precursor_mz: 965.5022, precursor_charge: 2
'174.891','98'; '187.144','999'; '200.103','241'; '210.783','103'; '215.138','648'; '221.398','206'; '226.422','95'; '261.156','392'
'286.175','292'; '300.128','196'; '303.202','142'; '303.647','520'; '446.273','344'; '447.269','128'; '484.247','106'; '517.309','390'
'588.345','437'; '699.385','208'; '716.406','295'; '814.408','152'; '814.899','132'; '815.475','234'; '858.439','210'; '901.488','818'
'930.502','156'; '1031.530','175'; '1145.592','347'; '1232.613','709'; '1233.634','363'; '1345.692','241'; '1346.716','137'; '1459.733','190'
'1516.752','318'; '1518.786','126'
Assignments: a2 at 187.144, y11 at 1232.613, b2 at 215.138, y5 at 588.345, y2 at 261.156, y4 at 517.309, y10 at 1145.592, y3 at 446.273, y14 at 1516.752, y6 at 716.406, b3 at 286.175, internal AQ at 200.103, y12 at 1345.692, y7 at 815.475, y16(2+) at 858.439, y6-17 at 699.385, internal QGN at 300.128, y13 at 1459.733, y9 at 1031.530, y8 at 930.502, y15-17(2+) at 814.408
Proposed sequence: TIAQGNLSNTDVQAAK(cam)NK, good, 90%
Formula: C79H136N26O30
Calculated monoisotopic mass: 1928.9916 Da
Error: -0.9 ppm
Intensity explained: 71%
Bond coverage: 15 of 17
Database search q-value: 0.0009
From protein: Cytochrome b-c1 complex subunit 2, mitochondrial (UQCRC2, P22695)
Protein positions: 360-377
Protein's organism: Homo sapiens
Order not fixed by the main ion series: T1-I2, N17-K18

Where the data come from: Organisms in this study: Caenorhabditis elegans and Homo sapiens. Peptides were generated by digestion with trypsin. Spectra were recorded on Q Exactive HF using HCD fragmentation.